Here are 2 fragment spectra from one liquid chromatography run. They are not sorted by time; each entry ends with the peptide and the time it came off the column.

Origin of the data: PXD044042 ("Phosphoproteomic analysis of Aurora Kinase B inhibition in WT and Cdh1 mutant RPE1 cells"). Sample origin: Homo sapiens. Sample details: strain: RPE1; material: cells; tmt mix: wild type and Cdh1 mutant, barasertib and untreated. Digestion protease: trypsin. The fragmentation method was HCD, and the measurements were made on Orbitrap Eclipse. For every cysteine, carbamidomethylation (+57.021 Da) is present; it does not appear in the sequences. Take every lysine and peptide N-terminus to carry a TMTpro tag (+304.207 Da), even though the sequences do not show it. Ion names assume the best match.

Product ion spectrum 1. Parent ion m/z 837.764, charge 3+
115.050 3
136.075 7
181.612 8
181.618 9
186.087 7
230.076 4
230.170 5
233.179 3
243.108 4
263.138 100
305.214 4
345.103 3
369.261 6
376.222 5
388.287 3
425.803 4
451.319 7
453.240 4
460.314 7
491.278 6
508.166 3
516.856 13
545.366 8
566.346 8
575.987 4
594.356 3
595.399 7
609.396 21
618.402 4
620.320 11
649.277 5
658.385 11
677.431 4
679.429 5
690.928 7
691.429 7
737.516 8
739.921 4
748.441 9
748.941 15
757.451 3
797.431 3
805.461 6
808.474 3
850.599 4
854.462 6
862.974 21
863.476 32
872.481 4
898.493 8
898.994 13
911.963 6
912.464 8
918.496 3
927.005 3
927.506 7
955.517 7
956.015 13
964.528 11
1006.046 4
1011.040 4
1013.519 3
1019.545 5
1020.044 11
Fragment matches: 263.14: y(2); 376.22: y(3); 737.52: b(1); 369.26: b(1) 2+; 850.60: b(2); 425.80: b(2) 2+; 594.36: b(5) 2+; 658.39: b(6) 2+; 739.92: b(7) 2+; 797.43: b(8) 2+; 911.96: b(10) 2+; 460.31: b(3)-H3PO4 2+; 516.86: b(4)-H3PO4 2+; 545.37: b(5)-H3PO4 2+; 609.40: b(6)-H3PO4 2+; 690.93: b(7)-H3PO4 2+; 748.44: b(8)-H3PO4 2+; 805.46: b(9)-H3PO4 2+; 862.97: b(10)-H3PO4 2+; 898.49: b(11)-H3PO4 2+; 927.01: b(12)-H3PO4 2+; 955.52: b(13)-H3PO4 2+; 1019.55: b(14)-H3PO4 2+; 115.05: internal GG; 186.09: internal GQ; 230.08: internal DN; 243.11: internal GGQ; 345.10: internal DND; 508.17: internal YDND; 136.08: imm. Y; 305.21: intact tag; 691.43: b(7)-H3PO4 2+ isotope; 748.94: b(8)-H3PO4 2+ isotope; 863.48: b(10)-H3PO4 2+ isotope; 898.99: b(11)-H3PO4 2+ isotope; 912.46: b(10) 2+ isotope; 927.51: b(12)-H3PO4 2+ isotope; 956.02: b(13)-H3PO4 2+ isotope; 1020.04: b(14)-H3PO4 2+ isotope
Proposed sequence: KLS[Phospho]LGQYDNDAGGQLPF 0.99
Retention time: 99.3 min

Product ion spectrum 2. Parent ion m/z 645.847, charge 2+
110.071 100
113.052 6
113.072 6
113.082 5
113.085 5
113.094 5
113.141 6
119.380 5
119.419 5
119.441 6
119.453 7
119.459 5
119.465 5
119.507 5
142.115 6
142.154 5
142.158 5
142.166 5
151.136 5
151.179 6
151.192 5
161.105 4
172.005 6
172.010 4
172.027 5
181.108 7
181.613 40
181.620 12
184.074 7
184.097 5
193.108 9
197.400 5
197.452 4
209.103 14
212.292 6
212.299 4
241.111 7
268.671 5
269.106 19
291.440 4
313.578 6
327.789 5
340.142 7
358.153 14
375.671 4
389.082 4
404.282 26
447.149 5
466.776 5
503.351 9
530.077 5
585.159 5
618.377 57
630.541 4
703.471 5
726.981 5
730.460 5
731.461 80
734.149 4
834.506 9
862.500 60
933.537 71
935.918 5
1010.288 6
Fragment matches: 358.15: y(3); 404.28: b(1); 503.35: b(2); 618.38: b(3); 731.46: b(4); 862.50: b(5); 933.54: b(6); 340.14: y(3)-H2O; 834.51: a(5); 181.11: internal AH-CO; 209.10: internal AH; 241.11: internal HM-CO; 269.11: internal HM; 110.07: imm. H
Proposed sequence: VVDLMAHMA 0.98
Retention time: 77.7 min